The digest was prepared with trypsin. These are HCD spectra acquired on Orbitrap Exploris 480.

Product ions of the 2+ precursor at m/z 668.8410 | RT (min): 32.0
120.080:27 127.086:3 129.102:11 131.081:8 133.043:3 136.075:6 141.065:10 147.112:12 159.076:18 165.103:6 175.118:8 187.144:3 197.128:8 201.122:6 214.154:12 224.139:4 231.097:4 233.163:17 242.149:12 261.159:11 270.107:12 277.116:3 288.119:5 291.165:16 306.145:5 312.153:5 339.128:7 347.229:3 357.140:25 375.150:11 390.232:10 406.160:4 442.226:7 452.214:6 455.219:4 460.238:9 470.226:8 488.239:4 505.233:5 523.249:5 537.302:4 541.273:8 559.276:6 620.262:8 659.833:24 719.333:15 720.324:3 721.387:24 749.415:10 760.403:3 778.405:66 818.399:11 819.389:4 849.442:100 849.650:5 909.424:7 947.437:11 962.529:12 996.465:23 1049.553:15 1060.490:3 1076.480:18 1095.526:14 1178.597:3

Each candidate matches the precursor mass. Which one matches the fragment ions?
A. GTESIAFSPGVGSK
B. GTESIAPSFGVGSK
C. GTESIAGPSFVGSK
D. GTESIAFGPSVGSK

Option C. Totals of matched b and y ions: 14 for A, 14 for B, 16 for C and 14 for D.

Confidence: firm, 99%
Fragment annotation:
120.080: imm F
129.102: y1-H2O
131.081: a2
141.065: b2-H2O
147.112: y1
159.076: b2
201.122: internal SI
231.097: internal TE
242.149: internal IAG
270.107: b3-H2O
288.119: b3
291.165: y3
357.140: b4-H2O
375.150: b4
390.232: y4
460.238: a5
470.226: b5-H2O
488.239: b5
537.302: y5
559.276: b6
659.833: parent-H2O++
721.387: y7
760.403: y8-H2O
778.405: y8
849.442: y9
947.437: b10
962.529: y10
1049.553: y11
1178.597: y12